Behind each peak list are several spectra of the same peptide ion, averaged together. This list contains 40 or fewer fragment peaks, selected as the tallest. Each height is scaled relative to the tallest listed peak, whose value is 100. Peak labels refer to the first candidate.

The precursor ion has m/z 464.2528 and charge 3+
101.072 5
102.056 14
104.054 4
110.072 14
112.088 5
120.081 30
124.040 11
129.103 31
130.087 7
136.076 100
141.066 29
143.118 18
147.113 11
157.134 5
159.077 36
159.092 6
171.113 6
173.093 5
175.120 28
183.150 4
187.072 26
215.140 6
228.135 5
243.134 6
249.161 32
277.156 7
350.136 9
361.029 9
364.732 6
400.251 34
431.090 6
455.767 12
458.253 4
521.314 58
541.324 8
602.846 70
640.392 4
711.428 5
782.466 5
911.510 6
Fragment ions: 102.056 imm. E, 112.088 imm. R-NH3, 136.076 imm. Y, 143.118 internal AV-CO, 159.077 a_2, 171.113 internal AV, 175.120 y_1, 187.072 b_2, 215.140 internal IE-CO, 228.135 internal NL, 243.134 internal IE, 249.161 internal YI-CO, 277.156 internal YI, 350.136 b_3, 364.732 y_6 2+, 400.251 y_7 2+, 455.767 y_8-H2O 2+, 458.253 precursor-H2O 3+, 521.314 y_9 2+, 541.324 y_4-NH3, 602.846 y_10 2+, 640.392 y_5-NH3, 711.428 y_6-NH3, 782.466 y_7-NH3, 911.510 y_8-NH3
Top hit: GEYIEAAVNLRR [0.90]
Molecular formula: C60H99N19O19
Calculated monoisotopic mass: 1389.7365 Da
Matched intensity: 74%
Protein: NADH-quinone oxidoreductase subunit F (nuoF, P31979)
Residues: 134-145
Order not shown by the fragments: G1-E2, I4-E5, A7-R11

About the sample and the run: The material is from Escherichia coli. How were the ions fragmented? By HCD.